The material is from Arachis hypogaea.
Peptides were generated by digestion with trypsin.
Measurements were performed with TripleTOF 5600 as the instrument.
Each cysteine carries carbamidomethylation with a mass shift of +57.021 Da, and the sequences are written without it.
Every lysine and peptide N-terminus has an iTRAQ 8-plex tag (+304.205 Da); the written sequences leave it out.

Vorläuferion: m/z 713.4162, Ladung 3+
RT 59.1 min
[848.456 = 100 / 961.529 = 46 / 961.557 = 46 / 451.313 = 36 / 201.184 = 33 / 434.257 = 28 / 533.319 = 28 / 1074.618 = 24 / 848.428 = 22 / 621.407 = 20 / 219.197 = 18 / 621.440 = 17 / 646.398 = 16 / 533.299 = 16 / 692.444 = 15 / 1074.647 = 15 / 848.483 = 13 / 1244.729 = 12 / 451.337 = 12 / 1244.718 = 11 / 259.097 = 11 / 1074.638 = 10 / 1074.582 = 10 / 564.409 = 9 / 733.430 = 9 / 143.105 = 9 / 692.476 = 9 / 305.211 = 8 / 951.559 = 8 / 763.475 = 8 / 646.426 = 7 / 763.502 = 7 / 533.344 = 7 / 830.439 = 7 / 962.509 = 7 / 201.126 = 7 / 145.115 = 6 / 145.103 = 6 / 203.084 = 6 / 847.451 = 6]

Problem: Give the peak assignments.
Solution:
m/z 203.08: internal MA
m/z 305.21: tag ion
m/z 434.26: b1
m/z 451.31: y1
m/z 533.32: b2
m/z 564.41: y2
m/z 646.40: b3
m/z 733.43: b4
m/z 763.50: y5
m/z 848.46: b5
m/z 951.56: y7
m/z 961.56: b6
m/z 1074.64: b7
m/z 1244.73: b9

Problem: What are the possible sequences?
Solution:
1. EVLSDILLGMAAGLK - confident, 99%

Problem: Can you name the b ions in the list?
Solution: b1, b2, b3, b4, b5, b6, b7 and b9.